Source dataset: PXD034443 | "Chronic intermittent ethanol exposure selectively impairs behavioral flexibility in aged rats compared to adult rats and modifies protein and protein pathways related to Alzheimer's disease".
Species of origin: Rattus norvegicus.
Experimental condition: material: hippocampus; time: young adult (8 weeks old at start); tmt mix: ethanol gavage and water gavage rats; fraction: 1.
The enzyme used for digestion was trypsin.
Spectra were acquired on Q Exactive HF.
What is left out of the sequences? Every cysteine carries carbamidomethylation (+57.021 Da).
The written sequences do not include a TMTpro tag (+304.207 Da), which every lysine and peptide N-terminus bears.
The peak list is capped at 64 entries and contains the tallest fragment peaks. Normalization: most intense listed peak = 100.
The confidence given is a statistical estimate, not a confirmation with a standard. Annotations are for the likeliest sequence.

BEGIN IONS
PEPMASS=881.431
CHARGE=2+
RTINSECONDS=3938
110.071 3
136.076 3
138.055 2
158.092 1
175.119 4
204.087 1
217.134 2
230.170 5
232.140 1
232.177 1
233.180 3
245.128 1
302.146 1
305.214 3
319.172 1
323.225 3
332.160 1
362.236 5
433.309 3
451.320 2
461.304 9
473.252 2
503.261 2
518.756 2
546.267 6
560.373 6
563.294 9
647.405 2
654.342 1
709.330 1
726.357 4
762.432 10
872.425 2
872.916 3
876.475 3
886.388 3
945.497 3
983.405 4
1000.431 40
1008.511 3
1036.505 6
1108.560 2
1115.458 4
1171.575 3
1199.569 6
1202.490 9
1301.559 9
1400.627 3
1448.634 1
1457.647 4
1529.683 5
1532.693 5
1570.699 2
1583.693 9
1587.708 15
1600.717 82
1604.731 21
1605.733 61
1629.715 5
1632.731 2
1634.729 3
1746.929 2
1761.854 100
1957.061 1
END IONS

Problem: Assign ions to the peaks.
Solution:
y1: 175.119
y2: 232.140
y3: 319.172
y5: 563.294
y6: 726.357
y7: 886.388
y8: 1000.431
y9: 1115.458
y10: 1202.490
y11: 1301.559
y12: 1400.627
b1: 362.236
b2: 461.304
b3: 560.373
b4: 647.405
b5: 762.432
b6: 876.475
b7: 1036.505
b8: 1199.569
y1-NH3: 158.092
y3-NH3: 302.146
y5-NH3: 546.267
y6-NH3: 709.330
y8-NH3: 983.405
a2: 433.309
a7: 1008.511
a8: 1171.575
parent-H2O++: 872.425
parent-NH3++: 872.916
parent: 1761.854
internal PFS: 332.160
imm. Y: 136.076
intact tag: 305.214

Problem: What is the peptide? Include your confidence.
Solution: GVVSDNCYPFSGR
Posterior probability: 99%

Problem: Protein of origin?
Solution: Tubulointerstitial nephritis antigen-like (Tinagl1, Q9EQT5), residues 285 to 297.

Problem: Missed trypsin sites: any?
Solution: Missed cleavages: none.

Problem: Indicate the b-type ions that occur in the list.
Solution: b1, b2, b3, b4, b5, b6, b7 and b8.